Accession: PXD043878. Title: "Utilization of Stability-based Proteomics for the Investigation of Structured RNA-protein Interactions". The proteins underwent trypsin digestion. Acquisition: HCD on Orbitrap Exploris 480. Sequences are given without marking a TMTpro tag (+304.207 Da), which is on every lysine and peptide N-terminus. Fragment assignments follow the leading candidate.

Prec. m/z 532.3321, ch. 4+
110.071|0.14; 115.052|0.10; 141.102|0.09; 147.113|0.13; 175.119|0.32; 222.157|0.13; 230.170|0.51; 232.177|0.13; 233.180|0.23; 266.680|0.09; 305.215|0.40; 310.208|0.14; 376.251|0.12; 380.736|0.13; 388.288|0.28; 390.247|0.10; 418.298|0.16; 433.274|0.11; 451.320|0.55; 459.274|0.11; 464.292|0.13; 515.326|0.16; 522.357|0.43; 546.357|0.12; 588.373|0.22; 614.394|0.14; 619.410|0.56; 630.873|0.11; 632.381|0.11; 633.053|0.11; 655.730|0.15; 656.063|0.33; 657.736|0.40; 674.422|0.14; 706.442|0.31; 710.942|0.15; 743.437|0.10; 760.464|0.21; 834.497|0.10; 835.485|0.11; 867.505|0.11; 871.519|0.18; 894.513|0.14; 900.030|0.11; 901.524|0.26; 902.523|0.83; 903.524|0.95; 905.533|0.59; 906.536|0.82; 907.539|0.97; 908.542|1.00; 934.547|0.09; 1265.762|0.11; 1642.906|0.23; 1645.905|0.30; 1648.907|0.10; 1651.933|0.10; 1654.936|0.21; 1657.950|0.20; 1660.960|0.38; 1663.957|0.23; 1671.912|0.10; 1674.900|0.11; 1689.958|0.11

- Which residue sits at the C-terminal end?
  K, that is, lysine.

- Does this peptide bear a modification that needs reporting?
  No, none.

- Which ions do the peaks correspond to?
  - 266.680: b2 2+
- 305.215: intact tag
- 310.208: y3 2+
- 376.251: b1
- 380.736: b4 2+
- 451.320: y1
- 515.326: b2-NH3
- 522.357: y2
- 588.373: b5-NH3 2+
- 614.394: b3-NH3
- 619.410: y3
- 706.442: y4
- 710.942: b7 2+
- 743.437: b4-NH3
- 760.464: b4
- 835.485: y5
- 934.547: y6

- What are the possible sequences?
  ARVEKVESPAK
Reliability: 99%
Close rivals: none

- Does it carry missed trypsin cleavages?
  Count: 2. Location: after R2 and K5.

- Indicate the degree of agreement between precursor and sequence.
  We calculate m/z 532.3333, so the error is -2.2 ppm.